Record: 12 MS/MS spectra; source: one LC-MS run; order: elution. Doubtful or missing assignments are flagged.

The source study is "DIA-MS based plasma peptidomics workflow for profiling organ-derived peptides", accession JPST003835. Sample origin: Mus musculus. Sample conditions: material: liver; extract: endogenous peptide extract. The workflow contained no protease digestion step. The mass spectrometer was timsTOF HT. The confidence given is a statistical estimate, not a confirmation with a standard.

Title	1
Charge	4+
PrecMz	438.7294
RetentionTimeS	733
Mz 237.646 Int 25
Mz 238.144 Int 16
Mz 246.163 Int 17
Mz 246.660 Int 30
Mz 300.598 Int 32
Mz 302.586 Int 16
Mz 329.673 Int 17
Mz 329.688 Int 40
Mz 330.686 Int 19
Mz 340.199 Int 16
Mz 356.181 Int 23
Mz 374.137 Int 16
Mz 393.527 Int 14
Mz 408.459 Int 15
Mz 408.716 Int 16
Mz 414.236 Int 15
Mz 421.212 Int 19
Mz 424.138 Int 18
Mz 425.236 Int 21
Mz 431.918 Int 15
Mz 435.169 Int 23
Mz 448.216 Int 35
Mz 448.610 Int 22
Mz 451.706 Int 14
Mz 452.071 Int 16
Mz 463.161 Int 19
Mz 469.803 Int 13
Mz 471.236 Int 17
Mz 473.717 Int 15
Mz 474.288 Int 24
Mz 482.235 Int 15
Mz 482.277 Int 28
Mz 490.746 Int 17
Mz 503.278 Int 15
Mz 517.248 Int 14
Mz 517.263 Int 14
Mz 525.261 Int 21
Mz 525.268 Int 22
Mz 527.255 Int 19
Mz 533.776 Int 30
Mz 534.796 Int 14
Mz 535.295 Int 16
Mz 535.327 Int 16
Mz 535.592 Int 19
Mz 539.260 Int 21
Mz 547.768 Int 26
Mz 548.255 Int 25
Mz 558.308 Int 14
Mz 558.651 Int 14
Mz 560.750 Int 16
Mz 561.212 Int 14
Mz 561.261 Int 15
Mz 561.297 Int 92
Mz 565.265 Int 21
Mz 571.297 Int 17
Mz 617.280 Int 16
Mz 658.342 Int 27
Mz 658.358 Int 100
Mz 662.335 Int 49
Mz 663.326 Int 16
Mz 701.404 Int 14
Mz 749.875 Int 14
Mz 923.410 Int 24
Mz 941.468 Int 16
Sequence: unassigned

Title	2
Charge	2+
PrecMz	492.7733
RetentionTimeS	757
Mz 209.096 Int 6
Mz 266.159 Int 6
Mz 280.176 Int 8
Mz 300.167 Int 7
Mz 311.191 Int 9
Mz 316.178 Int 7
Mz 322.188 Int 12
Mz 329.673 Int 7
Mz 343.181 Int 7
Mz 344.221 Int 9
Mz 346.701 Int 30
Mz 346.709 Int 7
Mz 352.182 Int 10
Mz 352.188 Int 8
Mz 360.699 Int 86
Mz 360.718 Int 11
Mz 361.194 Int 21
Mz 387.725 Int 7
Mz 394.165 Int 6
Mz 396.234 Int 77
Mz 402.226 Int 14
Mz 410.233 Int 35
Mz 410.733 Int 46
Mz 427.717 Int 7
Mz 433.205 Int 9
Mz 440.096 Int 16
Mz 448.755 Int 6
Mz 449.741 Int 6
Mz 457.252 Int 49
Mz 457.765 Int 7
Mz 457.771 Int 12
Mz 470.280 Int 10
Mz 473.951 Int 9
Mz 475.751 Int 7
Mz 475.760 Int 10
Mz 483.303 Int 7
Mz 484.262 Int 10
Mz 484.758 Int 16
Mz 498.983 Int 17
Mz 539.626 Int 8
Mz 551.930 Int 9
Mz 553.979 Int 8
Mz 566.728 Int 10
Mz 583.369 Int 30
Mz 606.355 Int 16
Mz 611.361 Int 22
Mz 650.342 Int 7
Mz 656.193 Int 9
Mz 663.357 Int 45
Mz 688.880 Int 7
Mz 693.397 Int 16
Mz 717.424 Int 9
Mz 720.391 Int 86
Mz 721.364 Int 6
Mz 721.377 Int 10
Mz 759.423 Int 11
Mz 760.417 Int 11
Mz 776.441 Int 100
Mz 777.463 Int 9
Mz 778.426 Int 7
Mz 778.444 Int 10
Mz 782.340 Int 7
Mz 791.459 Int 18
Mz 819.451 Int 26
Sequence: AHLRQNVF
Assignment confidence: 0.95
Elemental formula: C44H69N15O11
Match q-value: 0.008
Residues the ladder does not order: R4-N6
Marked peaks: {"663.357": "y5", "776.441": "y6", "457.252": "y7²⁺", "322.188": "b3", "720.391": "b6", "360.699": "b6²⁺", "819.451": "b7", "410.233": "b7²⁺", "759.423": "y6-NH3", "352.188": "b6-NH3²⁺", "791.459": "a7", "484.262": "precursor-NH3²⁺"}

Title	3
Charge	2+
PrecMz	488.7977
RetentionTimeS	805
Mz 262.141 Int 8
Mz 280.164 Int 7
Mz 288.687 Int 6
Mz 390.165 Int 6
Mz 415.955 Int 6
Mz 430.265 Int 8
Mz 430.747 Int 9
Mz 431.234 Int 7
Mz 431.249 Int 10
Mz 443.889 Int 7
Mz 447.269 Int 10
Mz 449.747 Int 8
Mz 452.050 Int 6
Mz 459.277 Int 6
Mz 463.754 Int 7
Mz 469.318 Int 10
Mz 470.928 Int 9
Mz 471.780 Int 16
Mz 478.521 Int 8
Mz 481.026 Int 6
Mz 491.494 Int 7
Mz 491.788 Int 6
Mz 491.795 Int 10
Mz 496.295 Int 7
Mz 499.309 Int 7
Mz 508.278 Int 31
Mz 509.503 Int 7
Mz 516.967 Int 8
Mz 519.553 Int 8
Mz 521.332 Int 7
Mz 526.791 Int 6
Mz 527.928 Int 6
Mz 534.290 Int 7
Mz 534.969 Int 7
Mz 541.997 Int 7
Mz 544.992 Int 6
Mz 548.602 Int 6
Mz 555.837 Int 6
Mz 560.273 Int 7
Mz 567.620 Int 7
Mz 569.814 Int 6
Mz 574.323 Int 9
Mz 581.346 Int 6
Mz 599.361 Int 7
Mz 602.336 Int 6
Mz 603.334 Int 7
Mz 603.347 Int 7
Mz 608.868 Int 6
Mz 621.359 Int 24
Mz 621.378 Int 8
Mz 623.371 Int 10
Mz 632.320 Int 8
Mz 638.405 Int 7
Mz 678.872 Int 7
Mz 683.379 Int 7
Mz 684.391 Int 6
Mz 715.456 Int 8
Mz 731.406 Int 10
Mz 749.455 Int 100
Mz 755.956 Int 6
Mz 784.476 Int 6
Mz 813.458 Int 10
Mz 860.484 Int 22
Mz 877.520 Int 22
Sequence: VQKLFVDK
Assignment confidence: 0.95
Elemental formula: C46H77N11O12
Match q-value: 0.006
Residues the ladder does not order: F5-V6, D7-K8
Marked peaks: {"262.141": "y2", "508.278": "y4", "621.359": "y5", "749.455": "y6", "877.520": "y7", "469.318": "b4", "715.456": "b6", "603.347": "y5-H2O", "860.484": "y7-NH3", "430.747": "y7-NH3²⁺", "599.361": "b5-NH3", "813.458": "b7-NH3"}

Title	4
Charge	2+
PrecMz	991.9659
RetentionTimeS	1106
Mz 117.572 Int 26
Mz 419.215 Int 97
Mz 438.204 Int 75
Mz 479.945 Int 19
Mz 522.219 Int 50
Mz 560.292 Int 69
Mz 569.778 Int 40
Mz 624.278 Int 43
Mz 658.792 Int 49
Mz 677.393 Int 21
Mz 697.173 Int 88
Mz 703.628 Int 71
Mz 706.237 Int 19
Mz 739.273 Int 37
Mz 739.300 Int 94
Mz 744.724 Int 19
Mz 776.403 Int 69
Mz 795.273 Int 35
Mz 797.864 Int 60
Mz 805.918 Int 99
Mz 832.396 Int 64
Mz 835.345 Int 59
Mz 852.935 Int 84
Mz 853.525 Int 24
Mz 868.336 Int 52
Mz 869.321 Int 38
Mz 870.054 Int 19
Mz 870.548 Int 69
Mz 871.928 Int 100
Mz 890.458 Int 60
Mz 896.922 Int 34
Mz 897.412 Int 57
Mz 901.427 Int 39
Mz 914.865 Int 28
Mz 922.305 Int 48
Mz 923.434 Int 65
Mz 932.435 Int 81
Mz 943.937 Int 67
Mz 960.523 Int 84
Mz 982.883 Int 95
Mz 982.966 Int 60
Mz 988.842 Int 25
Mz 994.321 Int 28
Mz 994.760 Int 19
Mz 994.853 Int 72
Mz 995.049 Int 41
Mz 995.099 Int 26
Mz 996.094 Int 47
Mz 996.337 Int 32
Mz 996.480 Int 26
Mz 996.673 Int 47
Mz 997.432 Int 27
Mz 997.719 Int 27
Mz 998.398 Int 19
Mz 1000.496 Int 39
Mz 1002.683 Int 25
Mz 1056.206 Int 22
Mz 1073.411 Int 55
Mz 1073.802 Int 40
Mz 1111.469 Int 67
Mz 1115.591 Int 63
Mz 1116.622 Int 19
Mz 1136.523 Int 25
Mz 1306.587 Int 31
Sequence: PPQDGEDEPELVQKETAT
Assignment confidence: 0.90
Elemental formula: C83H131N21O35
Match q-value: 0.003
Residues the ladder does not order: P1-D4, G5-E6, P9-L11, Q13-T16
Marked peaks: {"776.403": "y7", "1115.591": "y10", "438.204": "b4", "624.278": "b6", "739.300": "b7", "868.336": "b8", "1306.587": "b12", "896.922": "b16²⁺", "932.435": "b17²⁺", "923.434": "b17-H2O²⁺", "982.966": "precursor-H2O²⁺"}

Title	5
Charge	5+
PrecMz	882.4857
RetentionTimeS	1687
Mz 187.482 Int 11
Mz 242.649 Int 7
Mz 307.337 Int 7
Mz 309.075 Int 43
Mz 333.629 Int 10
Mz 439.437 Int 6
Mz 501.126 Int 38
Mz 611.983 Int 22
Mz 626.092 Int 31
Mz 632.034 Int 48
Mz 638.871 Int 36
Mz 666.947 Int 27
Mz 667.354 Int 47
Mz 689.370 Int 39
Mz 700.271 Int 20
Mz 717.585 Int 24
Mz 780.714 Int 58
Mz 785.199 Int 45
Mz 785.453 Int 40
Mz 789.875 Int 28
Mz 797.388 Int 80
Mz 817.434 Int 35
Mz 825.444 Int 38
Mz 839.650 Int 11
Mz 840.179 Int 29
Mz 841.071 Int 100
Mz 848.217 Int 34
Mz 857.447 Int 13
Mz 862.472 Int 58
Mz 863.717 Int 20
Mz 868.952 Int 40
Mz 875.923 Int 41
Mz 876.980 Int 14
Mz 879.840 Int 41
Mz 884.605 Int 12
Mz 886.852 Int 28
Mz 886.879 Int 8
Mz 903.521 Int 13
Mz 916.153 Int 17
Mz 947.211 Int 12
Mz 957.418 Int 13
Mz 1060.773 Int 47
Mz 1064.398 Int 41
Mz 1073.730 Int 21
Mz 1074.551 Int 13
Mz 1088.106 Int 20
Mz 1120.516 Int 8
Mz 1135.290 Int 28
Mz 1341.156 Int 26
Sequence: unidentified

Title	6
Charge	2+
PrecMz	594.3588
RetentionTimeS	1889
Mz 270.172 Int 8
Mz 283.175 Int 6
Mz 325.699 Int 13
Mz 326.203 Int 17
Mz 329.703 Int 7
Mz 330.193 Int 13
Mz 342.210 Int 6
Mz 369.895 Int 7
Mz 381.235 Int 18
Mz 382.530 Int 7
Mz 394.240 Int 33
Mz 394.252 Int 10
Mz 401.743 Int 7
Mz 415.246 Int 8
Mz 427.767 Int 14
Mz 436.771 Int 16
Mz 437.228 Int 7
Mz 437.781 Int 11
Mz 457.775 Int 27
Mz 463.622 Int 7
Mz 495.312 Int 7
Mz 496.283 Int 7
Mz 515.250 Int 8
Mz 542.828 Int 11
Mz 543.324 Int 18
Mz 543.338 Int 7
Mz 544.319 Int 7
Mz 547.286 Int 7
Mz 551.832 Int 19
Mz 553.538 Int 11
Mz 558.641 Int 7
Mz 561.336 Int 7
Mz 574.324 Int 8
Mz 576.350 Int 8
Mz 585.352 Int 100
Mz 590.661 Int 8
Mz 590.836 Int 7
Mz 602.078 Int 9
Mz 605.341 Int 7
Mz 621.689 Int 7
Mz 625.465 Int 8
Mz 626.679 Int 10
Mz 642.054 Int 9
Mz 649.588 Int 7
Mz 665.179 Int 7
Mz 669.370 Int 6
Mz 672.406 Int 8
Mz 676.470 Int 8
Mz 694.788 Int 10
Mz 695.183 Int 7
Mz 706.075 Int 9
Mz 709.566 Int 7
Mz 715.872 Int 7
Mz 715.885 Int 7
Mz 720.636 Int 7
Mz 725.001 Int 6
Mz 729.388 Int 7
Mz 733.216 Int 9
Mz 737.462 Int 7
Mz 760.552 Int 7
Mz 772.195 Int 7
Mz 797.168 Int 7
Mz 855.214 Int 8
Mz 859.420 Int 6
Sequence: not identified

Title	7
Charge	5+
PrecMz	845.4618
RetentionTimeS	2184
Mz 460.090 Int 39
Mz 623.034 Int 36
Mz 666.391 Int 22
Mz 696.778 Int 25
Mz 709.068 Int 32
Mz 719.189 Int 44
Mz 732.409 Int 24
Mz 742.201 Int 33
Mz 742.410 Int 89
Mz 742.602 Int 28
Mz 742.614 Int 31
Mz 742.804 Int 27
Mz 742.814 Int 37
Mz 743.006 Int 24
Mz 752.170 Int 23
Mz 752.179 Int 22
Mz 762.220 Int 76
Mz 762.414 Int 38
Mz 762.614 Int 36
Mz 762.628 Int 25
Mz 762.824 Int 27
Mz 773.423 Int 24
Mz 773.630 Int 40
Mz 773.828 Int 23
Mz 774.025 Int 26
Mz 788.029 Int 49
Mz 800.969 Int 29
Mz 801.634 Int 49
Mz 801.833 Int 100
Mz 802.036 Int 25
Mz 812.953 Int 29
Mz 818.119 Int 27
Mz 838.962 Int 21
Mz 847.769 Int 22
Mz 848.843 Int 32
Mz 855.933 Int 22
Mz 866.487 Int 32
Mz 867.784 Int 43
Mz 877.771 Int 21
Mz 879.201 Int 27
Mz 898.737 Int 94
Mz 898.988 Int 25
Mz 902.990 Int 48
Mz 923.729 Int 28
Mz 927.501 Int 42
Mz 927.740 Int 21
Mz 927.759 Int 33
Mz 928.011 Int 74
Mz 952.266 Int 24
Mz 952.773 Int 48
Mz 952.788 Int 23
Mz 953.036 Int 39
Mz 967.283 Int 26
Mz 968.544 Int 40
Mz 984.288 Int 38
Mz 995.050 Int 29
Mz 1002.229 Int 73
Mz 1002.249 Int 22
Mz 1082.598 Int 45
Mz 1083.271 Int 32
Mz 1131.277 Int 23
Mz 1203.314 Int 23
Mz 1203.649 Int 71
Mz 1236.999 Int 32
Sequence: unknown

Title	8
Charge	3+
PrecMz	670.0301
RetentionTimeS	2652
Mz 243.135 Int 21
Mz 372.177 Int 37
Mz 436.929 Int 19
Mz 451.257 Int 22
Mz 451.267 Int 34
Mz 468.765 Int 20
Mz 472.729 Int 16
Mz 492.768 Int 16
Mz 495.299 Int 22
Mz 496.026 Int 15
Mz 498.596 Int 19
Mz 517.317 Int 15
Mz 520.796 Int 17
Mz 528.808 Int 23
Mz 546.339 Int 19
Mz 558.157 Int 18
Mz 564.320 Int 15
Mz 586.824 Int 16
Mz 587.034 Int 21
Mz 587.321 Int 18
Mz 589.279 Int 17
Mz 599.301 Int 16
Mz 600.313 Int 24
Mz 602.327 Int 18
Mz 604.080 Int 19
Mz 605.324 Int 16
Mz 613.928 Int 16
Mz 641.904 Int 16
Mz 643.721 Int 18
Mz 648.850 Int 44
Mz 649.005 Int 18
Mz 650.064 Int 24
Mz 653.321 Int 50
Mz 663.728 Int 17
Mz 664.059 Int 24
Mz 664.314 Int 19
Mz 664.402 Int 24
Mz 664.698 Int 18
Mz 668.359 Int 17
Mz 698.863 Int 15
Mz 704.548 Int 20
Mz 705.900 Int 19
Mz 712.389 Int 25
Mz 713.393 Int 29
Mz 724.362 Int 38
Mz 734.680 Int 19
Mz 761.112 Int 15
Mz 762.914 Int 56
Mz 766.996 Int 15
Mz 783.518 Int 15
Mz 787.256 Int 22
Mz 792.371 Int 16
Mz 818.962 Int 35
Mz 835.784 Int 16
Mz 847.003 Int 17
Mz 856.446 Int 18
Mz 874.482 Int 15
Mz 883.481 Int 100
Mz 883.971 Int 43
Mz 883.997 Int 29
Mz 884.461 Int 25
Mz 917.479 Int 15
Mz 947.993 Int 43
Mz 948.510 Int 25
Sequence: no confident match

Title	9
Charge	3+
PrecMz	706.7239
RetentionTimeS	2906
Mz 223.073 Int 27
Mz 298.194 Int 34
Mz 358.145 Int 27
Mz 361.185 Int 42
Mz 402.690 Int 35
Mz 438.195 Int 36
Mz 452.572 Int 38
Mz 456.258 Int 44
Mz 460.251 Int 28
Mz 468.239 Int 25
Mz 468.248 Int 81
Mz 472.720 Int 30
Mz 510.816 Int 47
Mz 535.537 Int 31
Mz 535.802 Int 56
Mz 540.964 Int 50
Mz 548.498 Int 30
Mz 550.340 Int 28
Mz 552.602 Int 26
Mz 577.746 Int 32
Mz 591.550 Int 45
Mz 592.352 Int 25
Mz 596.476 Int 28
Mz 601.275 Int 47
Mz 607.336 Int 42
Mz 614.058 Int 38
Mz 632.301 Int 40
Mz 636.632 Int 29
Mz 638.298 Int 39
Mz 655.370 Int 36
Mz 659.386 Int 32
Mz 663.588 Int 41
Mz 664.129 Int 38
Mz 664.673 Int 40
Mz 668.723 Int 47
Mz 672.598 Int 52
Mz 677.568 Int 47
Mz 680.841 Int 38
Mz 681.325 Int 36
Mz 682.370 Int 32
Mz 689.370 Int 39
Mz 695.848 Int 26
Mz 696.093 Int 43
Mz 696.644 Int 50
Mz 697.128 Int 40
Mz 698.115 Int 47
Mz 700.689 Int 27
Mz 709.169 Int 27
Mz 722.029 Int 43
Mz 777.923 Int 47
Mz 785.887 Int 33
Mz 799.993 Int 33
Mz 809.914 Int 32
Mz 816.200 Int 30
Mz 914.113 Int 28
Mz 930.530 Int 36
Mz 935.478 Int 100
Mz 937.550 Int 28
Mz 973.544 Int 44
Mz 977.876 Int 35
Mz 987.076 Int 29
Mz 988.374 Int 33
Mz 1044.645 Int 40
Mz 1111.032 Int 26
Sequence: no confident match

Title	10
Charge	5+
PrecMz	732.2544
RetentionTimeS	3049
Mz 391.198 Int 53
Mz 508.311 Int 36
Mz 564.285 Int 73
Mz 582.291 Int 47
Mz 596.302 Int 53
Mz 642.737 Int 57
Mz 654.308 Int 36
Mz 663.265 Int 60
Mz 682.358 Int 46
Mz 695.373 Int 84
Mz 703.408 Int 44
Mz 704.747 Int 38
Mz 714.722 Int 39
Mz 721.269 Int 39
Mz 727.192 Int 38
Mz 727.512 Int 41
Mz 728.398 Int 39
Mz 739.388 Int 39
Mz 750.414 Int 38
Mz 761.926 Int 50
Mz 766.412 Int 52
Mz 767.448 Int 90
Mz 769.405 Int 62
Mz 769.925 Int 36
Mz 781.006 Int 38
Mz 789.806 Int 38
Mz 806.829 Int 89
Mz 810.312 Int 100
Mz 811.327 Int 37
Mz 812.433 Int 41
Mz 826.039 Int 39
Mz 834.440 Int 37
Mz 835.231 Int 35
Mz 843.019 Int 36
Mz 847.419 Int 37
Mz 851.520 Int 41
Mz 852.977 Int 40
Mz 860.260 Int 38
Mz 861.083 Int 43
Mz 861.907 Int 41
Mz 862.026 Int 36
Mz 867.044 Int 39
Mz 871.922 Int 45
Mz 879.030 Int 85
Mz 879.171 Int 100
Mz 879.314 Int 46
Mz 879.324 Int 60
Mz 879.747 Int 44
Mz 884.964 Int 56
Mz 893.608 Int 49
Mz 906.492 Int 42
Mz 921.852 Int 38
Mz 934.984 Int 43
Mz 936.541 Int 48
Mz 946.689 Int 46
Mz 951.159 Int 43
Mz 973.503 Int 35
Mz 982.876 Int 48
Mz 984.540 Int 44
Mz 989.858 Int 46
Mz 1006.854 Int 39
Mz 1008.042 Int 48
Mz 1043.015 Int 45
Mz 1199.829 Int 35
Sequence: no peptide assigned

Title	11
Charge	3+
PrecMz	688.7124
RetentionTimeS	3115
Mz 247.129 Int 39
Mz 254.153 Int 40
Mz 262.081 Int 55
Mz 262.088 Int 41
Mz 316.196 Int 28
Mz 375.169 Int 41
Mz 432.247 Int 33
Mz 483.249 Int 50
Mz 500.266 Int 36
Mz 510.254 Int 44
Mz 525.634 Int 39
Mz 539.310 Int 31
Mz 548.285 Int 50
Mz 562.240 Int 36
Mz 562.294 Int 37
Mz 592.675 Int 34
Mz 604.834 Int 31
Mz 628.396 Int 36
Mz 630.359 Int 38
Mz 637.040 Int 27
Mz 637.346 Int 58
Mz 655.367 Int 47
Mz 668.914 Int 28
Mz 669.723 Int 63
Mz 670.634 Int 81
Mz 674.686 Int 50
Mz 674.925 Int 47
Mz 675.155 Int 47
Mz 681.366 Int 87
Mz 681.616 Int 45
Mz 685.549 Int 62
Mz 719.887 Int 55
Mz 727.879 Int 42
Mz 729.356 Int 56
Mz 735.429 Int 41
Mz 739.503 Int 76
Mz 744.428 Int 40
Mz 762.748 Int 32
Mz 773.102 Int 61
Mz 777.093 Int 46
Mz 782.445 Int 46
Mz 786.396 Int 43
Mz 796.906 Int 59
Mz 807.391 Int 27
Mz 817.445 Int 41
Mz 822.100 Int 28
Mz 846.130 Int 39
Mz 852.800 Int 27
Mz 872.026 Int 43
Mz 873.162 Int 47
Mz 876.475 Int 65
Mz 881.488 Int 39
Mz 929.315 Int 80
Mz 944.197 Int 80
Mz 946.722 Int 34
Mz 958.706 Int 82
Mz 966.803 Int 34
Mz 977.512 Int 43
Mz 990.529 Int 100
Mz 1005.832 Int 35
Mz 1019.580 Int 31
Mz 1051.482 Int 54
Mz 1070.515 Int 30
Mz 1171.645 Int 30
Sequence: none found

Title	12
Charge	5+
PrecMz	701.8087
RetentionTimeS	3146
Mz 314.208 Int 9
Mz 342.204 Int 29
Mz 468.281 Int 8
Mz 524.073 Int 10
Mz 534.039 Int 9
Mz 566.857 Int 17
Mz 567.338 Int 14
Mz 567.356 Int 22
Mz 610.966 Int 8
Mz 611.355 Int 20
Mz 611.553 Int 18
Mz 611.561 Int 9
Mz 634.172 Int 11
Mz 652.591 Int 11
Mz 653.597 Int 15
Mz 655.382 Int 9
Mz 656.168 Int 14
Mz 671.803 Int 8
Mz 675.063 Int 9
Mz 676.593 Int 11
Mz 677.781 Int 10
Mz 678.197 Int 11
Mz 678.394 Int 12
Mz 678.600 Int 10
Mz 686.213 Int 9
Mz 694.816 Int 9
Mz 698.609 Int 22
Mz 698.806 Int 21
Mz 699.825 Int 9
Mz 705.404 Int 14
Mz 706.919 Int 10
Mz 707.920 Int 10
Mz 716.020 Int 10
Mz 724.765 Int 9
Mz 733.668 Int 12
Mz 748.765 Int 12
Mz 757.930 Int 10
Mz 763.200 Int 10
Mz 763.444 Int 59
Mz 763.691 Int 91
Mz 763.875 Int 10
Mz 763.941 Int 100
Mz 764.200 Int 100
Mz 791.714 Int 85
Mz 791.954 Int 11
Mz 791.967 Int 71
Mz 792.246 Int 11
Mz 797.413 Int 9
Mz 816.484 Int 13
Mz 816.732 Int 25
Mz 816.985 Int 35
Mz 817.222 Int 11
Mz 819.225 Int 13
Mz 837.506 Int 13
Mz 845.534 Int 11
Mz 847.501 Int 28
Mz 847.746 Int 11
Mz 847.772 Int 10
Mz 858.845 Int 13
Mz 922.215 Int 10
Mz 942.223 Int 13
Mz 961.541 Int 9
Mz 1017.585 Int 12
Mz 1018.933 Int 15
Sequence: no confident match